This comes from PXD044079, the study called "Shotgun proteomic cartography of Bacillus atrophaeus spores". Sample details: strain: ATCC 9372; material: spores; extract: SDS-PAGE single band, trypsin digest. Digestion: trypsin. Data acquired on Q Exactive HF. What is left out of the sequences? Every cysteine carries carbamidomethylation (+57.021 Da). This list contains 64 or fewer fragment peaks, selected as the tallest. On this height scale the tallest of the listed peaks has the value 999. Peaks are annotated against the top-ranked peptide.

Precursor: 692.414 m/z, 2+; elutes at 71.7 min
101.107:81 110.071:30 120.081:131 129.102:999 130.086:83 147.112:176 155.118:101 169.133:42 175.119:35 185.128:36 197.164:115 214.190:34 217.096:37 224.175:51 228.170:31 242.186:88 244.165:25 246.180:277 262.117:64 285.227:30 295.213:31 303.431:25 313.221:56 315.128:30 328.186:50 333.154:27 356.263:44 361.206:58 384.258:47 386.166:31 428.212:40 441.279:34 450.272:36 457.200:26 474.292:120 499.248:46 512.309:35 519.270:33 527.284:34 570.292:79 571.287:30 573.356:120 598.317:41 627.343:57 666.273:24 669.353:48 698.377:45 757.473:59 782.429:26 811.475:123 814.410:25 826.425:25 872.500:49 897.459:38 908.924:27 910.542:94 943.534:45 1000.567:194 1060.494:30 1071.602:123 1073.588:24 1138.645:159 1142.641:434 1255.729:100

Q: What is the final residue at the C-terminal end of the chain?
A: Lysine, symbol K.

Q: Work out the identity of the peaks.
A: 147.11 = y1, 246.18 = y2, 361.21 = y3, 474.29 = y4, 573.36 = y5, 757.47 = y7, 872.50 = y8, 943.53 = y9, 1000.57 = y10, 1071.60 = y11, 1142.64 = y12, 1255.73 = y13, 242.19 = b2, 313.22 = b3, 384.26 = b4, 441.28 = b5, 512.31 = b6, 627.34 = b7, 698.38 = b8, 811.48 = b9, 910.54 = b10, 1138.65 = b12, 129.10 = y1-H2O, 130.09 = y1-NH3, 228.17 = y2-H2O, 224.18 = b2-H2O, 295.21 = b3-H2O, 101.11 = a1, 214.19 = a2, 285.23 = a3, 356.26 = a4, 185.13 = internal IA, 315.13 = internal AGAD, 328.19 = internal VLD

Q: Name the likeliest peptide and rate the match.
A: KIAAGADAIVLDVK
Match confidence: confident

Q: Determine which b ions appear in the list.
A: b2, b3, b4, b5, b6, b7, b8, b9, b10 and b12.

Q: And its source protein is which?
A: Pyrimidine-nucleoside phosphorylase (BATR1942_17740, A0ABM5M2R0), residues 188 to 201.

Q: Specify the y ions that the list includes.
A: y1, y2, y3, y4, y5, y7, y8, y9, y10, y11, y12 and y13.

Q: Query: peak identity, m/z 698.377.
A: The annotation at m/z 698.377 is b8, which stands for the first 8 residues (KIAAGADA), charge 1+.